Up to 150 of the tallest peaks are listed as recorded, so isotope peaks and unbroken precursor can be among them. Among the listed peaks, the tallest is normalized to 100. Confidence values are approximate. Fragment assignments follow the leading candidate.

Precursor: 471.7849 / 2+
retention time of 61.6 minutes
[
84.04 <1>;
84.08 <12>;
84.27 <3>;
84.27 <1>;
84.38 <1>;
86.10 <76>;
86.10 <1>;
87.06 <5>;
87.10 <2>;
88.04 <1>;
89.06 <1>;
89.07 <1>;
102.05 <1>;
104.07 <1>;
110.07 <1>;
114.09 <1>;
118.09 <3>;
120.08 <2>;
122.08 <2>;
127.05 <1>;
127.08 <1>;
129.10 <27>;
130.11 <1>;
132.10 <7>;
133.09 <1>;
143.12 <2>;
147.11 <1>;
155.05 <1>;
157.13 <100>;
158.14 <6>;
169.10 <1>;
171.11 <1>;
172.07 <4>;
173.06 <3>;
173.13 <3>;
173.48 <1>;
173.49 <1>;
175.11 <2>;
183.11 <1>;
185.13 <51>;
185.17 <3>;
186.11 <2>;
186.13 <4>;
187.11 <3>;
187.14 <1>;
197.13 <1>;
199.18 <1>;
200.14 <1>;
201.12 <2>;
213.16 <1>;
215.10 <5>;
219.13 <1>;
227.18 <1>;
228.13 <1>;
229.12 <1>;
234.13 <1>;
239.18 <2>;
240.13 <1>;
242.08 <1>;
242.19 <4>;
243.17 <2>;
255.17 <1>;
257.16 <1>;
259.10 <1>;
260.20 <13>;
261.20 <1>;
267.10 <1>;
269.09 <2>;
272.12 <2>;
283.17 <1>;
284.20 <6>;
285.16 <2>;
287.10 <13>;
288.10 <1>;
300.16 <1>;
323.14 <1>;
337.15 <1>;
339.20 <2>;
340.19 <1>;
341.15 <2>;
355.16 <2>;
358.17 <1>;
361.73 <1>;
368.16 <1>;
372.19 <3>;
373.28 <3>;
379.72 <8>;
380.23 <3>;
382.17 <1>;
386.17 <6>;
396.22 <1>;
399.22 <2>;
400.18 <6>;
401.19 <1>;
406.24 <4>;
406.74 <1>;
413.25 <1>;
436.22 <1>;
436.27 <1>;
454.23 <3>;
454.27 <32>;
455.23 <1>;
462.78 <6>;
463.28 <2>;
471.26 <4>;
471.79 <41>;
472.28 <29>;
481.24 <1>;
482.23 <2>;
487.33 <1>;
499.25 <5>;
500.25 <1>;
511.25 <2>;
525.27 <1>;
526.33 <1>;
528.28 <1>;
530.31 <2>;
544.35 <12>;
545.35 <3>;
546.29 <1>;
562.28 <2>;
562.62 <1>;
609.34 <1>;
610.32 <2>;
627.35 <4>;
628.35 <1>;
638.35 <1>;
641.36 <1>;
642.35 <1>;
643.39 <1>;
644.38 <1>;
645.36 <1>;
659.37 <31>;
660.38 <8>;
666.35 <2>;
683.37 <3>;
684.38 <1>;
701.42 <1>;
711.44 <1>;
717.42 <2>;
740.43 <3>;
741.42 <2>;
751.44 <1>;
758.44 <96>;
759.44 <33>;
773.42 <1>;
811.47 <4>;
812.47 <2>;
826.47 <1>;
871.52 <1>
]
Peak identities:
ion	m/z
y1	132.10
y2	260.20
y3	373.28
y4	487.33
y5	544.35
y6	659.37
y7	758.44
y7++	379.72
y8	871.52
y8++	436.27
b2	185.13
b3	284.20
b4	399.22
b7	683.37
b8	811.47
b8++	406.24
y1-H2O	114.09
y2-H2O	242.19
y2-NH3	243.17
y6-H2O	641.36
y6-NH3	642.35
y7-H2O	740.43
b7-NH3	666.35
a2	157.13
precursor-H2O++	462.78
precursor++	471.79
int. GN	172.07
int. DG	173.06
int. IV-CO	185.17
int. VD-CO	187.11
int. NL-CO	200.14
int. IV	213.16
int. VD	215.10
int. NL	228.13
int. VDG	272.12
int. GNL	285.16
int. DGN	287.10
int. VDGN	386.17
int. DGNL	400.18
Imm-K-NH3	84.08
Imm-L/I	86.10
Imm-N	87.06
Imm-D	88.04
Imm-L/I isotope	87.10
a2 isotope	158.14
b2 isotope	186.13
y2 isotope	261.20
int. DGN isotope	288.10
y7++ isotope	380.23
int. DGNL isotope	401.19
b8++ isotope	406.74
precursor-H2O++ isotope	463.28
y5 isotope	545.35
y6 isotope	660.38
b7 isotope	684.38
y7 isotope	759.44
b8 isotope	812.47
First choice: AIVDGNLKL
P(correct): 0.99
Modifications: none
Theoretical neutral mass: 941.5546 Da
Mass error: +0.7 ppm
Share of listed intensity explained: 75%
Measured neutral mass: 941.555 Da
Order not fixed by the main ion series: none

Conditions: The sample derives from Homo sapiens. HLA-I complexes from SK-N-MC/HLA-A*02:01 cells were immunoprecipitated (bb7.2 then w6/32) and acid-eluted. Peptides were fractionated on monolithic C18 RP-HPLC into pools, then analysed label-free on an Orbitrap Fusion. Sample conditions: run type: fraction series; strain: SK-N-MC expressing HLA-A*02:01; material: cells; health: Ewing sarcoma; treatment: interferon gamma; dose: 100 IU/mL; time: 24 h; extract: HLA class I peptides (bb7.2 immunoprecipitation); fraction: 10. No enzymatic digestion preceded the measurement of these peptides. The fragmentation method was HCD, and the measurements were made on Orbitrap Fusion.